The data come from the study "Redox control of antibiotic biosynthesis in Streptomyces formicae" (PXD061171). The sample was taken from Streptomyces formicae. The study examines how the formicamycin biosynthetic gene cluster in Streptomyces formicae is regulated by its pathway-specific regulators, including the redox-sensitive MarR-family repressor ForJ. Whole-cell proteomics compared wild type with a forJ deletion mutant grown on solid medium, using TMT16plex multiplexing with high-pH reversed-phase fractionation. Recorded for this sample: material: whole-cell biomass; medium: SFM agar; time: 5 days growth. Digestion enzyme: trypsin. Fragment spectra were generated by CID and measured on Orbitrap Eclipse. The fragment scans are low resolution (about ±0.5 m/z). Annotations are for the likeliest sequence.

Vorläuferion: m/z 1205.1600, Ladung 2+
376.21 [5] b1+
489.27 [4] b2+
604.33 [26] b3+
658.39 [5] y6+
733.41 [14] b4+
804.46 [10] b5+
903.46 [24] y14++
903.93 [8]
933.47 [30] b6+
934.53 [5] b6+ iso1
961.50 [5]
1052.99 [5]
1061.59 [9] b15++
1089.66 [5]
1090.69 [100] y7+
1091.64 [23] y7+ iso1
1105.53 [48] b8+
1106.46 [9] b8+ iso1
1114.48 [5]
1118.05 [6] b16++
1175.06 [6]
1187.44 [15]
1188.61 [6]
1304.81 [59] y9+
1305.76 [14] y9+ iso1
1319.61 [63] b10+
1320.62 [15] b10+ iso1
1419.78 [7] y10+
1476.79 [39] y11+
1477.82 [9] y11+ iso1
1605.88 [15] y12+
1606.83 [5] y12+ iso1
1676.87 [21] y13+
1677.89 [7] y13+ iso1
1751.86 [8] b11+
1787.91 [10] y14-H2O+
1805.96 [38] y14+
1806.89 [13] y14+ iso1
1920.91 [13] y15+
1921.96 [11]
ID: [+304.2071]-ALDEAEGDVDK[+304.2071]AVEALR, firm, 99%
Chemical formula: C91[13C]14H175N23[15N]4O36; Calculated mass: 2408.3044 Da; Precursor mass error: +0.4 ppm; Cleavages seen: 12 of 16; From protein: Elongation factor Ts (tsf, A0A291QGI1); Position in protein: 26-42; Organism: Streptomyces formicae; Neutral mass: 2408.305 Da; Residues the ladder does not order: V9-D10, A12-A15